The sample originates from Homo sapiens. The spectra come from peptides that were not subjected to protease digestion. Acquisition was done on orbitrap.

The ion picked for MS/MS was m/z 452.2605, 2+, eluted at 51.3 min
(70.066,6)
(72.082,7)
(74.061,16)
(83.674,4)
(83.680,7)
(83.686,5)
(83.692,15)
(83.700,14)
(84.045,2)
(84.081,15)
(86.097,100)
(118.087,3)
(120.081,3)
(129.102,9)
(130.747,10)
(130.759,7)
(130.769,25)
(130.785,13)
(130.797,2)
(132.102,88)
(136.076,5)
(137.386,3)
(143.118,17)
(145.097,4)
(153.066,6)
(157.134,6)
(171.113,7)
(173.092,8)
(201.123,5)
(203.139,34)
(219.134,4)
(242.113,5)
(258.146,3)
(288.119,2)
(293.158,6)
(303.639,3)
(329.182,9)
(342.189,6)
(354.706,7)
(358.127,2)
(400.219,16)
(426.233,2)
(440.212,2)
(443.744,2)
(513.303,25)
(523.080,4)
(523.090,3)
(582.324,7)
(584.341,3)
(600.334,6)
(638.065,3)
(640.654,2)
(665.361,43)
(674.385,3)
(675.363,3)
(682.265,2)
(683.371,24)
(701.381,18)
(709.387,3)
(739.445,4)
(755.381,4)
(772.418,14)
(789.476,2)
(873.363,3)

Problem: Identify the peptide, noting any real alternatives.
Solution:
#1 KEAALSTAL, probability 99%

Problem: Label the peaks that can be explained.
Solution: Imm-T = 74.061 | Imm-E-H2O = 84.045 | Imm-K-NH3 = 84.081 | Imm-L/I = 86.097 | y1 = 132.102 | int TA-CO = 145.097 | int TA = 173.092 | int LS = 201.123 | y2 = 203.139 | b2 = 258.146 | b3 = 329.182 | b7-H2O++ = 342.189 | b4 = 400.219 | precursor-NH3++ = 443.744 | b5 = 513.303 | b6-H2O = 582.324 | b6 = 600.334 | b7-H2O = 683.371 | b7 = 701.381 | b8 = 772.418

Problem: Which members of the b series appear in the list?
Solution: b2, b3, b4, b5, b6, b7 and b8.

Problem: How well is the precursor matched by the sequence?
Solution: With a calculated m/z of 452.2609, the error comes to -0.9 ppm.

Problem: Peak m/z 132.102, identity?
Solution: m/z 132.102, ion y1, the last residue (L), charge 1+.